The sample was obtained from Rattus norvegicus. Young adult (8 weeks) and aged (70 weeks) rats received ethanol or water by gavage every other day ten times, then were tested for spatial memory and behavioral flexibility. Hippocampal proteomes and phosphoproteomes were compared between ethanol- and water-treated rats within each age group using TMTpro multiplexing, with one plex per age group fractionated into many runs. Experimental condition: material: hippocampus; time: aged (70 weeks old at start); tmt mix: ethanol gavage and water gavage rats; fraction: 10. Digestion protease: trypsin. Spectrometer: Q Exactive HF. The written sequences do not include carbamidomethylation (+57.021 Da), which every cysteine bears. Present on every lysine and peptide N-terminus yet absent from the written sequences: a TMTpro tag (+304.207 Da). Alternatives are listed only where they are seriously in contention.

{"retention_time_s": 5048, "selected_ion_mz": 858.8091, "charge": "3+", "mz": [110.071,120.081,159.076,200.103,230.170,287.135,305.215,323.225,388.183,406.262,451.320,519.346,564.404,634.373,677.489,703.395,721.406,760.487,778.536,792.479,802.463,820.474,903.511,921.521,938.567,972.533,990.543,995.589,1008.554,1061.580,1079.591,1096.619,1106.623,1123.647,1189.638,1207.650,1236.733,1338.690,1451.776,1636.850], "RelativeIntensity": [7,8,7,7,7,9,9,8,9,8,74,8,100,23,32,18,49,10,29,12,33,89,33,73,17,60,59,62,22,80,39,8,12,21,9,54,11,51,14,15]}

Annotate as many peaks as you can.
451.320 = y1 +K, 564.404 = y2 +L, 677.489 = y3 +I, 778.536 = y4 +T, 938.567 = y5 +C, 995.589 = y6 +G, 1123.647 = y7 +Q, 1236.733 = y8 +L, 406.262 = b1 +T, 519.346 = b2 +I, 634.373 = b3 +D, 721.406 = b4 +S, 820.474 = b5 +V, 921.521 = b6 +T, 1008.554 = b7 +S, 1079.591 = b8 +A, 1207.650 = b9 +Q, 1338.690 = b10 +M, 1451.776 = b11 +L, 1636.850 = b13 +QG, 1106.623 = y7-NH3, 703.395 = b4-H2O, 802.463 = b5-H2O, 903.511 = b6-H2O, 990.543 = b7-H2O, 1061.580 = b8-H2O, 1189.638 = b9-H2O, 792.479 = a5, 159.076 = internal-SA, 200.103 = internal-AQ, 287.135 = internal-SAQ, 388.183 = internal-TSAQ, 305.215 = intact tag

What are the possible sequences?
- TIDSVTSAQMLQGCTILK [confident]